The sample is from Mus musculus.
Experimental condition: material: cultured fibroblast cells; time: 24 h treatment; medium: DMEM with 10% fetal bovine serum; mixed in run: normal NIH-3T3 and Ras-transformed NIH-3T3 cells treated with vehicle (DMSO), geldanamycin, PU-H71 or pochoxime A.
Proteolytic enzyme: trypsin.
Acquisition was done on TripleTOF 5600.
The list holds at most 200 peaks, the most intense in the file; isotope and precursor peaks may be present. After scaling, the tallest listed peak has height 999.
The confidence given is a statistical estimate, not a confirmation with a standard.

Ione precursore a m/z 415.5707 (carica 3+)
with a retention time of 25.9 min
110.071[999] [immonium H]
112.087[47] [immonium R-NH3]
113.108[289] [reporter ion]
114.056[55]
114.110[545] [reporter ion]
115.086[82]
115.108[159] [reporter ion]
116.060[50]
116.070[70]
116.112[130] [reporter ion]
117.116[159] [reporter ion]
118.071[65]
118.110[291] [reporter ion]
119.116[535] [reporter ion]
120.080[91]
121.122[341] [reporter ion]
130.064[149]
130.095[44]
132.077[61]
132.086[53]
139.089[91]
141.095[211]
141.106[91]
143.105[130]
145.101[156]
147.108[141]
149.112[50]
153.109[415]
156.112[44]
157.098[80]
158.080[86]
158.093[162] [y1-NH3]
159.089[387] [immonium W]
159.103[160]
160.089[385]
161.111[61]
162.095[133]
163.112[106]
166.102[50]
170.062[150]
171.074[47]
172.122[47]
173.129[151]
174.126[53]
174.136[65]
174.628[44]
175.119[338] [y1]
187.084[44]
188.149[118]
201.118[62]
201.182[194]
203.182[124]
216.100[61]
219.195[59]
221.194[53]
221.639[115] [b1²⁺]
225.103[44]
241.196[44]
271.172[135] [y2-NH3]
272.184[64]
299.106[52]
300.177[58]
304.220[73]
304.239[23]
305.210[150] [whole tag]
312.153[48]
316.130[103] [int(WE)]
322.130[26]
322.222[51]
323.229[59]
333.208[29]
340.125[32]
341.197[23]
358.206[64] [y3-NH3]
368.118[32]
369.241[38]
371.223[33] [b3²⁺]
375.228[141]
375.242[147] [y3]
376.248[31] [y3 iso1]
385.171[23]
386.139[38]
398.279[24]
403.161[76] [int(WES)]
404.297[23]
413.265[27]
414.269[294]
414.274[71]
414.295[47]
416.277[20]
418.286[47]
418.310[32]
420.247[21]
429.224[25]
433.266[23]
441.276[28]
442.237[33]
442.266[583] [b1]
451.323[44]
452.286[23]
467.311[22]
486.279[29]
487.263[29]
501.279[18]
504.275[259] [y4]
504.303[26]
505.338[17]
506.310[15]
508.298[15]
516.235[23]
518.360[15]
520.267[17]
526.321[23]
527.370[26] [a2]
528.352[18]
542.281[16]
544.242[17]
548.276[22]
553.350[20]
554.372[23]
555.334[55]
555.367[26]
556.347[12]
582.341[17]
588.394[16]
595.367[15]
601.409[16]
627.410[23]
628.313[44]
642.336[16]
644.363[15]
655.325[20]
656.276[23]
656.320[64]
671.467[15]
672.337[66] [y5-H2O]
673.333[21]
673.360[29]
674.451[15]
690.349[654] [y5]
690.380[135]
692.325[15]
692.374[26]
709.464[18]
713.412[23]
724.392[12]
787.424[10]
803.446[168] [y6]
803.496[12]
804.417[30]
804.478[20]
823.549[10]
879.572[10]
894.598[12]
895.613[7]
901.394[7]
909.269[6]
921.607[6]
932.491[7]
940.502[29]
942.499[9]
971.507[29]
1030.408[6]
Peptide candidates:
1. [+304.2054]-HIWESLR, 0.95
Formula: C50[13C]7H89N16[15N]O14; Precursor mass error: -6.2 ppm; Explained intensity: 49%; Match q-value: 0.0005; Species: Mus musculus; Order taken from the database: S5-L6